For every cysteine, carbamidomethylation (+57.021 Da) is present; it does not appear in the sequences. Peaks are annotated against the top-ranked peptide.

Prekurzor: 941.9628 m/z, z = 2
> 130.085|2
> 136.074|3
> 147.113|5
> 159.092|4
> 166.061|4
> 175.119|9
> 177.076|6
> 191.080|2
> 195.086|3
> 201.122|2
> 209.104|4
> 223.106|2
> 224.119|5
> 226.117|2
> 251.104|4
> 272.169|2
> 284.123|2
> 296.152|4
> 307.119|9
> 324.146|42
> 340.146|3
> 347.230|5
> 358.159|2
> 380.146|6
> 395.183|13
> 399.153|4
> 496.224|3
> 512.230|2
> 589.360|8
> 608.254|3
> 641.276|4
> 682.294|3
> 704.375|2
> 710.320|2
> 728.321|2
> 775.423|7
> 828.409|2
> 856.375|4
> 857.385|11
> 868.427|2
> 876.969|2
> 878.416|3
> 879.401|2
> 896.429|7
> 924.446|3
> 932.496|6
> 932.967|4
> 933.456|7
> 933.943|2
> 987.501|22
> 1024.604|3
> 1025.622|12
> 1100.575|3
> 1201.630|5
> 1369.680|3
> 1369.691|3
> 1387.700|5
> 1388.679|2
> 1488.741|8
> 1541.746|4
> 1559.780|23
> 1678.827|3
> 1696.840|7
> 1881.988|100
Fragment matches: 147.113 y1 +K; 347.230 y3 +SL; 589.360 y5 +LE; 704.375 y6 +D; 775.423 y7 +A; 987.501 y9 +PD; 1100.575 y10 +L; 1201.630 y11 +T; 1387.700 y13 +GE; 1488.741 y14 +T; 1559.780 y15 +A; 1696.840 y16 +H; 324.146 b2 +WH; 395.183 b3 +A; 496.224 b4 +T; 682.294 b6 +GE; 896.429 b8 +TL; 130.085 y1-17; 1369.680 y13-18; 1678.827 y16-18; 878.416 b8-18; 296.152 a2; 868.427 a8; 932.967 prec-18^2; 933.456 prec-17^2; 201.122 int(SL); 209.104 int(HA); 284.123 int(PDA); 358.159 int(DLE); 399.153 int(PDAD); 641.276 int(PDADLE); 159.092 Imm-W
Rank 1: WHATGETLPDADLESLK, 0.99
Modified residues: none
Chemical formula: C83H127N21O29
Mass error: +0.1 ppm
Bonds covered: 12 of 16
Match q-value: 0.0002

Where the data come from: Derived from Streptomyces rimosus subsp. rimosus. Conditions of this sample: material: cells. The protein sample was treated with trypsin for digestion. Instrument of acquisition: Q Exactive HF. The peak lists were processed by MaxQuant, which moves fragments of known charge to their 1+ m/z.